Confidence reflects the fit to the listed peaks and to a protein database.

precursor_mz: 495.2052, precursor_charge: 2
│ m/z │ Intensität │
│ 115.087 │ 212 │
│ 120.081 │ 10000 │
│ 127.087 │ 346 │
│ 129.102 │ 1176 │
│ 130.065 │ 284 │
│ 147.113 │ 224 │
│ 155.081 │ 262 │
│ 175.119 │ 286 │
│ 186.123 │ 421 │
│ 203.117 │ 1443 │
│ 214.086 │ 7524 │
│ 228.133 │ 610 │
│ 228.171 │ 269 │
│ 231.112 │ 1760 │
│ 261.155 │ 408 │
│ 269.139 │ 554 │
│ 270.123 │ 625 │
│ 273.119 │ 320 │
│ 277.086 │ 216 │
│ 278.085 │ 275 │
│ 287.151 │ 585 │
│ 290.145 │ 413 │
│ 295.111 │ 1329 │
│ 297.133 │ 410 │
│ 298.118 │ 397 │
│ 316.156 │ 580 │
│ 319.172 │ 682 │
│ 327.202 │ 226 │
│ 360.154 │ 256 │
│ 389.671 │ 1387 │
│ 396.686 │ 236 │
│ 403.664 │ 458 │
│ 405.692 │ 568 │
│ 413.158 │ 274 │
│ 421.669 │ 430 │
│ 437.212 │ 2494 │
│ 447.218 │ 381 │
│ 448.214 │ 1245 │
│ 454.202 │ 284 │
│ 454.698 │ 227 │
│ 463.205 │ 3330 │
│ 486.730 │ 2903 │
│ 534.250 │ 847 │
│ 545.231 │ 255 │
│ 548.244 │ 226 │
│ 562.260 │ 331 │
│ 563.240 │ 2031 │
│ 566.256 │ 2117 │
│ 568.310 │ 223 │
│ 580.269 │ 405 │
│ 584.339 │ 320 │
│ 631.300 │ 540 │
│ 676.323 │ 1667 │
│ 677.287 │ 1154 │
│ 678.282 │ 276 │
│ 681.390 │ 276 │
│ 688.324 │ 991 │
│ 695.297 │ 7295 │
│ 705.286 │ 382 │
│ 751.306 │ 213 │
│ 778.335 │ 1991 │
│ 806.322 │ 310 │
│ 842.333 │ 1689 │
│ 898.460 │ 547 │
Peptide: FM(ox)EEFRD
Assignment confidence: 99%
Modifications: oxidation on M2 | Calculated monoisotopic mass: 988.3960 Da | Explained intensity: 52% | Bond coverage: 5 of 6 | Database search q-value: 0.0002 | From protein: alanine transaminase (AXG93_4620s2190, A0A176VX62) | Protein positions: 525-531 | Protein's organism: Marchantia polymorpha | Measured neutral mass: 988.396 Da | Order taken from the database: R6-D7
Annotation: y2 at 290.145 | y3 at 437.212 | y4 at 566.256 | y5 at 695.297 | y6 at 842.333 | y6++ at 421.669 | b2 at 295.111 | y2-NH3 at 273.119 | y4-H2O at 548.244 | y5-H2O at 677.287 | y6-CH4SO at 778.335 | y6-CH4SO++ at 389.671 | y6-NH3++ at 413.158 | b2-CH4SO at 231.112 | b3-CH4SO at 360.154 | p-CH4SO++ at 463.205 | internal EEFR at 562.260 | imm(F) at 120.081
Further peaks fit a co-eluting peptide: QWLDEGSR (2+), giving y1 at 175.119 | y3 at 319.172 | y4 at 448.214 | y5 at 563.240 | y6 at 676.323

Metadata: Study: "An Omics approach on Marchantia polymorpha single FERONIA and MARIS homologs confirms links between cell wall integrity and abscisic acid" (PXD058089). Species: Marchantia polymorpha. Experimental condition: run type: fraction series; material: thallus with rhizoids; pooled conditions: Tak-1, Tak-2, Mpfer-1, Mpmri-1; extract: strong cation exchange fractionation; fraction: SCX fraction 7. Digestion: trypsin. MS/MS on Q Exactive Plus, fragmentation by HCD.